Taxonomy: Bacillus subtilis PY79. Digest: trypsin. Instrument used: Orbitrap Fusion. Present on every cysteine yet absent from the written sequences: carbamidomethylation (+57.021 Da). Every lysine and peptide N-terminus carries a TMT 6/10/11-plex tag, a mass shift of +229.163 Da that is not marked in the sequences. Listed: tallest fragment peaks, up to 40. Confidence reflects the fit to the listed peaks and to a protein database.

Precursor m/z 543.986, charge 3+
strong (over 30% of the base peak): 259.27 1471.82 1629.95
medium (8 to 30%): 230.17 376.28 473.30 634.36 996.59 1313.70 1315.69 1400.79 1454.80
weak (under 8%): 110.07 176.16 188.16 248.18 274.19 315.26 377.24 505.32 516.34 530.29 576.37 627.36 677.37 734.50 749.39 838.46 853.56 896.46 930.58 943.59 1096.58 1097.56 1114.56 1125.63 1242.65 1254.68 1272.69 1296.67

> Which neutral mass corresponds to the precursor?
A neutral mass of 1628.936 Da follows from (m/z − 1.00728) × 3.

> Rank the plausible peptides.
FKFN[+0.9840]EEK
Probability correct: 99%

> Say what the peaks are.
cleaved tag	230.17
y1	376.28
b1	377.24
y2	505.32
y6^2	627.36
y3	634.36
b2	734.50
y4	749.39
y5	896.46
b4	996.59
b5	1125.63
b6	1254.68
p	1629.95

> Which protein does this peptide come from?
ATP-dependent Clp protease ATP-binding subunit ClpX (clpX, P50866), residues 2 to 8.